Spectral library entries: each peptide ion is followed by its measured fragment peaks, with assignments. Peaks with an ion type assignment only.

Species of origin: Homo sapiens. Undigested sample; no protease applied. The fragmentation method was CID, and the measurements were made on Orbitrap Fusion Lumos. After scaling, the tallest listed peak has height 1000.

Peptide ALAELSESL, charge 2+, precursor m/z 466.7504
157.134 23 <a(2)>
185.129 18 <b(2)>
219.134 153 <y(2)>
256.166 38 <b(3)>
330.166 64 <y(3)-H2O>
348.177 155 <y(3)>
385.209 269 <b(4)>
417.199 98 <y(4)-H2O>
435.210 1000 <y(4)>
470.296 17 <a(5)>
480.281 55 <b(5)-H2O>
498.294 787 <b(5)>
548.294 354 <y(5)>
585.327 185 <b(6)>
677.336 50 <y(6)>
696.359 35 <b(7)-H2O>
714.366 176 <b(7)>
730.363 66 <y(7)-H2O>
783.386 52 <b(8)-H2O>
Confidence: 0.99

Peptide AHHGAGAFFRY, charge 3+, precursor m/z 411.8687
120.081 74 <imm. F>
136.076 30 <imm. Y>
182.082 80 <y(1)>
209.104 37 <b(2)>
237.614 110 <b(5)^2>
257.121 30 <b(6)-H2O^2>
266.125 131 <b(6)^2>
292.638 89 <b(7)-H2O^2>
301.644 879 <b(7)^2>
316.664 538 <y(4)^2>
328.152 41 <b(3)-H2O>
338.183 138 <y(2)>
352.179 38 <y(5)^2>
366.173 43 <b(8)-H2O^2>
375.178 552 <b(8)^2>
448.712 42 <b(9)^2>
456.211 31 <b(5)-H2O>
474.222 114 <b(5)>
485.252 1000 <y(3)>
513.236 40 <b(6)-H2O>
513.249 37 <y(9)^2>
526.764 60 <b(10)^2>
531.244 165 <b(6)>
584.271 80 <b(7)-H2O>
602.281 347 <b(7)>
632.321 761 <y(4)>
703.358 52 <y(5)>
760.380 104 <y(6)>
Confidence: 0.99

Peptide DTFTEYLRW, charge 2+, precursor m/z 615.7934
205.098 161 <y(1)>
346.141 69 <b(3)-H2O>
361.199 348 <y(2)>
465.199 33 <b(4)>
474.283 115 <y(3)>
498.752 91 <y(7)-H2O^2>
504.746 70 <b(8)-H2O^2>
507.757 163 <y(7)^2>
513.750 80 <b(8)^2>
576.232 148 <b(5)-H2O>
594.243 63 <b(5)>
637.349 310 <y(4)>
757.306 96 <b(6)>
766.390 162 <y(5)>
852.383 71 <b(7)-H2O>
867.438 192 <y(6)>
870.391 178 <b(7)>
1014.507 104 <y(7)>
1026.493 1000 <b(8)>
Confidence: 0.99